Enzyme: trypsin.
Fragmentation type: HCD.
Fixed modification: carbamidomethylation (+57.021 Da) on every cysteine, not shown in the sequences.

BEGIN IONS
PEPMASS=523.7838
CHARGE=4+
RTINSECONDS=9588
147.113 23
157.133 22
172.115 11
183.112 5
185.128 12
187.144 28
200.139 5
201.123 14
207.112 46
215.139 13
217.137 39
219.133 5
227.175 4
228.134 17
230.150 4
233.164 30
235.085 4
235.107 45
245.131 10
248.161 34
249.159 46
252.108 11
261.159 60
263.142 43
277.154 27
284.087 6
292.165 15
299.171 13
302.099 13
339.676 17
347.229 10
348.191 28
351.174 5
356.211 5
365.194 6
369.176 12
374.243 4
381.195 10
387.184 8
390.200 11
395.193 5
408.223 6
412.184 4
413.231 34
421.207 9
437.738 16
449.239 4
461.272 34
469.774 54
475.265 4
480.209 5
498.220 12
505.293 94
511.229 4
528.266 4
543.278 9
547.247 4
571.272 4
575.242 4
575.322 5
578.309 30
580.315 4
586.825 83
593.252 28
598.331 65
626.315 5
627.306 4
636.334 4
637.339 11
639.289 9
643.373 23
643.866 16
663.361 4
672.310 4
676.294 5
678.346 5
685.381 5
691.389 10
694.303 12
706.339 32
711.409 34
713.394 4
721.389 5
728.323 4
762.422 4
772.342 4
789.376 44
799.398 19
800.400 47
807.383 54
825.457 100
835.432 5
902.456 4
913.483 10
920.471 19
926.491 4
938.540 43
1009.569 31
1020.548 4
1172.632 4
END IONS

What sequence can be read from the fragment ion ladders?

The neutral mass calculated from the precursor m/z 523.7838 and charge 4+ is 2091.106 Da.

y-ion series, C-terminus onward, starting at 19.018 (water plus a proton):
y1 147.113: +128.095 = K
y2 248.161: +101.048 = T
y3 347.229: +99.068 = V
y4 461.272: +114.043 = N
y5 598.331: +137.059 = H
y6 711.409: +113.078 = L/I
y7 825.457: +114.048 = N
y8 938.540: +113.083 = L/I
y9 1009.569: +71.029 = A
y10 1172.632: +163.063 = Y
From: last y ion; to: whole peptide (MH+); difference: 919.48 = an unread stretch

b series from the N-terminal end, starting value H+ (1.007):
b2 292.165: +291.158 = a gap consistent with K + Y
b3 421.207: +129.042 = E
b5 593.252: +172.045 = a gap consistent with D + G
b6 706.339: +113.087 = L/I
b7 807.383: +101.044 = T
b8 920.471: +113.088 = L/I

Sequence with mass gaps: [291.158 Da]E[172.045 Da]LTLYALNLHNVTK. Read L as L or I.

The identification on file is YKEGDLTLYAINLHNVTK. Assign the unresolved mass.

YK accounts for the 291.158 gap (calc. 291.158).
GD accounts for the 172.045 gap (calc. 172.048).
Whole peptide: calculated 2091.100 Da, measured 2091.106.

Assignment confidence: 99%
Assigned peaks: 147.113 y1, 157.133 internal-AI-CO, 183.112 internal-VT-H2O, 185.128 internal-AI, 187.144 internal-LT-CO, 200.139 internal-IN-CO, 201.123 internal-VT, 207.112 internal-YA-CO, 215.139 internal-LT, 228.134 internal-IN, 230.150 y2-H2O, 235.107 internal-YA, 248.161 y2, 249.159 internal-LY-CO, 252.108 internal-HN, 277.154 internal-LY, 284.087 internal-EGD-H2O, 292.165 b2, 299.171 internal-AIN, 302.099 internal-EGD, 347.229 y3, 348.191 internal-LYA, 351.174 internal-HNV, 356.211 y6++, 365.194 internal-NLH, 387.184 internal-GDLT, 395.193 b7-H2O++, 413.231 y7++, 421.207 b3, 449.239 internal-TLYA, 461.272 y4, 469.774 y8++, 505.293 y9++, 575.242 b5-H2O, 578.309 y10-NH3++, 580.315 y5-H2O, 586.825 y10++, 593.252 b5, 598.331 y5, 678.346 a6, 685.381 y12-NH3++, 706.339 b6, 711.409 y6, 789.376 b7-H2O, 807.383 b7, 825.457 y7, 902.456 b8-H2O, 920.471 b8, 938.540 y8, 1009.569 y9, 1172.632 y10